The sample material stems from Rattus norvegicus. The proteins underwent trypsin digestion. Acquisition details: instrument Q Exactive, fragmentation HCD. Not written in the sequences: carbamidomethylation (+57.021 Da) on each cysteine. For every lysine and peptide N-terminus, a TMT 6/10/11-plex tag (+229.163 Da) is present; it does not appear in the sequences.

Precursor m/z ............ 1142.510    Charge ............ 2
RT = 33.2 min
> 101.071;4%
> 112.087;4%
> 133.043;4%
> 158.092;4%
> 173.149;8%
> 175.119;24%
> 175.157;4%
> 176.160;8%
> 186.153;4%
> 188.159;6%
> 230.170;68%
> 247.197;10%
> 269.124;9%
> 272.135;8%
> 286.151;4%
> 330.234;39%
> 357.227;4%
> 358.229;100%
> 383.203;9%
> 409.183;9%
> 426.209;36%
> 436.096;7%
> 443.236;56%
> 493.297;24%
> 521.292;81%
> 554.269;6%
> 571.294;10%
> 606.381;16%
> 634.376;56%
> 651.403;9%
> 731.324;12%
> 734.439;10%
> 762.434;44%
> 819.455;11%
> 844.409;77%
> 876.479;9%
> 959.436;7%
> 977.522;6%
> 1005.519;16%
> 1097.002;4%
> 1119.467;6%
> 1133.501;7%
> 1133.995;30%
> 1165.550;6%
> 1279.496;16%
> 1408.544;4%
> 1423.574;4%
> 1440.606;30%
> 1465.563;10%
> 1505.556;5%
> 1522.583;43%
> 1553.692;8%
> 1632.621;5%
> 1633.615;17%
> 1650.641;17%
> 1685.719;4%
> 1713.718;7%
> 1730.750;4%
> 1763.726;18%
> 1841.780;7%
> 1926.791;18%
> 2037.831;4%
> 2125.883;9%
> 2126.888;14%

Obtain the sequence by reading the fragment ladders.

The precursor ion at m/z 1142.510 carries charge 2+, so its neutral mass is 2283.005 Da.

y fragments, read from the C-terminus, starting with one water and one proton (19.018):
y1 175.119: +156.101 = R
y? 443.236: +268.117 = possibly H + M
y? 571.294: +128.058 = Q
y? 731.324: +160.030 = C(+57.02)
y? 844.409: +113.085 = L/I
y? 959.436: +115.027 = D
y? 1119.467: +160.031 = C(+57.02)
y? 1279.496: +160.029 = C(+57.02)
y? 1408.544: +129.048 = E
y? 1465.563: +57.019 = G
y? 1522.583: +57.020 = G
y? 1650.641: +128.058 = Q
y? 1763.726: +113.085 = L/I
y? 1926.791: +163.065 = Y
Final y -> MH+: 357.22 = Q with the terminal +229.16

b series, read from the N-terminus, beginning at a proton (1.007):
b1 358.229: +357.222 = Q with the terminal +229.16
b2 521.292: +163.063 = Y
b3 634.376: +113.084 = L/I
b4 762.434: +128.058 = Q
b5 819.455: +57.021 = G
b6 876.479: +57.024 = G
b7 1005.519: +129.040 = E
b8 1165.550: +160.031 = C(+57.02)
b10 1440.606: +275.056 = possibly C(+57.02) + D
b11 1553.692: +113.086 = L/I
b12 1713.718: +160.026 = C(+57.02)
b13 1841.780: +128.062 = Q

What the steps support is QYLQGGECCDLCQ(268.117 Da)R; they leave the rest open. Each L may be isoleucine.

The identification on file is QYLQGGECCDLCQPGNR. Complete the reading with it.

268.117 Da is PGN, whose residues add up to 268.117.
The peptide's calculated mass is 2283.003 Da.

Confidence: 99%
Peak labels: imm. Q at 101.071; imm. R-NH3 at 112.087; imm. C(cam) at 133.043; y(1)-NH3 at 158.092; y(1) at 175.119; tag ion at 230.170; int(PGN) at 269.124; y(2)-NH3 at 272.135; a(1) at 330.234; b(1) at 358.229; y(4)-NH3 at 426.209; int(CCD) at 436.096; y(4) at 443.236; a(2) at 493.297; b(2) at 521.292; y(5)-NH3 at 554.269; y(5) at 571.294; a(3) at 606.381; b(3) at 634.376; y(6) at 731.324; a(4) at 734.439; b(4) at 762.434; b(5) at 819.455; y(7) at 844.409; b(6) at 876.479; y(8) at 959.436; a(7) at 977.522; b(7) at 1005.519; y(9) at 1119.467; precursor-H2O(2+) at 1133.501; precursor-NH3(2+) at 1133.995; b(8) at 1165.550; y(10) at 1279.496; y(11) at 1408.544; b(10)-NH3 at 1423.574; b(10) at 1440.606; y(12) at 1465.563; y(13)-NH3 at 1505.556; y(13) at 1522.583; b(11) at 1553.692; y(14)-H2O at 1632.621; y(14)-NH3 at 1633.615; y(14) at 1650.641; a(12) at 1685.719; b(12) at 1713.718; y(15) at 1763.726; b(13) at 1841.780; y(16) at 1926.791